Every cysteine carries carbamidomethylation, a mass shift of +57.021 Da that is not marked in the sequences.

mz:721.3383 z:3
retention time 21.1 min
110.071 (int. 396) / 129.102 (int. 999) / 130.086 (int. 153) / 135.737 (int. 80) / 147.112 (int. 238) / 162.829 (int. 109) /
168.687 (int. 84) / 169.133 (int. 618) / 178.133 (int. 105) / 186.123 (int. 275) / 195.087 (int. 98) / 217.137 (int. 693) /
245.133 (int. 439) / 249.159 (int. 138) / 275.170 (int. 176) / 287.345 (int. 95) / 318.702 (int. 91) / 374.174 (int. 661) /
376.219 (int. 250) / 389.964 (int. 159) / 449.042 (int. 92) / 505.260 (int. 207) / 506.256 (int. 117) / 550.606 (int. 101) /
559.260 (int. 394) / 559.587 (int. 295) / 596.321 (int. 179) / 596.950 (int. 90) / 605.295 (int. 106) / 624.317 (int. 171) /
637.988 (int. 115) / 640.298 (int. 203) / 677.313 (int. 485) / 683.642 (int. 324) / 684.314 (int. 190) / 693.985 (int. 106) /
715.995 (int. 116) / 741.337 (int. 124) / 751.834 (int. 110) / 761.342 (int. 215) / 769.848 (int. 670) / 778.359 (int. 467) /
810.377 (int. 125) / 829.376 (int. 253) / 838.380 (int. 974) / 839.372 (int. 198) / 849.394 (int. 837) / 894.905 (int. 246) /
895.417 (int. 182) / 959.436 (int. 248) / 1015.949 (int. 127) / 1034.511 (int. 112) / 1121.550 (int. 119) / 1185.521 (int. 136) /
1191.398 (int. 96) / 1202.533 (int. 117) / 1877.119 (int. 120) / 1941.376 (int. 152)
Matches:
1) LMELHGEGSSSGKATGDETGAK (prob. 99%)
Elemental formula: C87H144N26O36S | Mass error: -1.2 ppm | Bonds covered: 17 of 21 | Protein: Small ribosomal subunit protein eS1 (RPS3A, P61247) | Observed mass: 2160.993 Da
Matched peaks: y1 = 147.112, y3 = 275.170, y4 = 376.219, y5 = 505.260, y7 = 677.313, y8 = 778.359, y9 = 849.394, y11 = 1034.511, y12 = 1121.550, y16 2+ = 741.337, y17 2+ = 769.848, y18 2+ = 838.380, y19 3+ = 596.950, y20 2+ = 959.436, y21 3+ = 683.642, b2 = 245.133, b3 = 374.174, b5 = 624.317, b7 = 810.377, b12 = 1185.521, b17 2+ = 829.376, y1-H2O = 129.102, y1-NH3 = 130.086, y21-H2O 2+ = 1015.949, b14-NH3 2+ = 684.314, a2 = 217.137, a5 = 596.321, int GK = 186.123, int HG = 195.087, imm. H = 110.071

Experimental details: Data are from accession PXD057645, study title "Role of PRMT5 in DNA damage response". In terms of species, the sample is from Homo sapiens. Conditions of this sample: treatment: untreated. enzyme=trypsin. The spectra come from Orbitrap Exploris 240, and fragmentation was by HCD.